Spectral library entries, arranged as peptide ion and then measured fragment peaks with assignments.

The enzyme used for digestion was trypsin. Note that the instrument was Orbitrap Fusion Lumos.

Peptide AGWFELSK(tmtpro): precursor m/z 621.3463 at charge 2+
1. picco 927.546 int. 19 y5
2. picco 815.458 int. 10
3. picco 780.477 int. 36 y4
4. picco 762.467 int. 12 y4-H2O
5. picco 745.396 int. 3
6. picco 676.431 int. 8
7. picco 651.435 int. 61 y3
8. picco 591.256 int. 5 b5
9. picco 564.404 int. 4
10. picco 563.260 int. 7 a5
11. picco 548.334 int. 3
12. picco 546.236 int. 5
13. picco 538.351 int. 100 y2
14. picco 522.357 int. 3
15. picco 508.312 int. 4
16. picco 508.273 int. 19
17. picco 507.271 int. 8
18. picco 490.297 int. 6
19. picco 463.198 int. 6 internal WFE
20. picco 462.212 int. 6 b4
21. picco 451.320 int. 59 y1
22. picco 434.218 int. 5 a4
23. picco 418.175 int. 4
24. picco 388.287 int. 5
25. picco 338.720 int. 4
26. picco 334.155 int. 5 internal WF
27. picco 332.107 int. 4
28. picco 315.145 int. 34 b3
29. picco 306.160 int. 9 internal WF-CO
30. picco 305.213 int. 11 cleaved tag
31. picco 289.133 int. 5
32. picco 277.118 int. 22 internal FE
33. picco 249.123 int. 6 internal FE-CO
34. picco 244.107 int. 15 internal GW
35. picco 233.180 int. 3
36. picco 230.170 int. 10
37. picco 226.827 int. 33
38. picco 226.811 int. 10
39. picco 159.091 int. 76 W immonium
40. picco 120.081 int. 15 F immonium
Certainty: very strong